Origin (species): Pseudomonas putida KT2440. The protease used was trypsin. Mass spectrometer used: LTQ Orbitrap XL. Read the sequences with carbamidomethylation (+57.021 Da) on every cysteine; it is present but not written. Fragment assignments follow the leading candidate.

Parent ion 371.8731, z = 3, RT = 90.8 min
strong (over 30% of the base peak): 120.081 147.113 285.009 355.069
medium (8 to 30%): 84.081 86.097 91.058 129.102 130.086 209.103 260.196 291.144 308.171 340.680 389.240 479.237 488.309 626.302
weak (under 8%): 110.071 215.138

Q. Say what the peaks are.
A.
147.11,y1
260.20,y2
389.24,y3
488.31,y4
209.10,b2
308.17,b3
479.24,b5
626.30,b6
129.10,y1-H2O
130.09,y1-NH3
84.08,immonium K-NH3
86.10,immonium L/I
110.07,immonium H
120.08,immonium F

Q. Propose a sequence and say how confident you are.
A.
  AHVGNFVELK (confidence 99%)

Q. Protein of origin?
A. Bifunctional protein GlmU (glmU, Q88BX6), residues 339 to 348.